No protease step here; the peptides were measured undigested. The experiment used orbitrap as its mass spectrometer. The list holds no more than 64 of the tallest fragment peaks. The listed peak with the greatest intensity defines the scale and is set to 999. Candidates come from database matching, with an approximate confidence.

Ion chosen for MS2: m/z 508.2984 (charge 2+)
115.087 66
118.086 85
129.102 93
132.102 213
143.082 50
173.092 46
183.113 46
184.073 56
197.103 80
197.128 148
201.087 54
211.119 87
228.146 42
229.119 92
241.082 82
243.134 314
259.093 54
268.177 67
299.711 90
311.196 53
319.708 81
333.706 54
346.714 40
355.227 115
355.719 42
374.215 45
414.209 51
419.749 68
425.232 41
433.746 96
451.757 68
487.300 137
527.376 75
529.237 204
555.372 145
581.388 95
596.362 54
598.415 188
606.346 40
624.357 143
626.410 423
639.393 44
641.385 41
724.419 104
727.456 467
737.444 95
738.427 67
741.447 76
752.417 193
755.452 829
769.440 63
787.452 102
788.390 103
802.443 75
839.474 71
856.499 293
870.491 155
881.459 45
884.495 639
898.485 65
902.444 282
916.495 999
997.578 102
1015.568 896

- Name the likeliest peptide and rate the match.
  KRKAAAEEL
Probability correct: 0.99

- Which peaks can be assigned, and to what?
  b7 = 755.452, b8 = 884.495, a7 = 727.456, b6 = 626.410, y2-H2O = 243.134, a8 = 856.499, y1 = 132.102, a6 = 598.415, b5 = 555.372, b8-H2O^2+ = 433.746, b7-H2O = 737.444, a5 = 527.376, b7-NH3 = 738.427, b2-NH3 = 268.177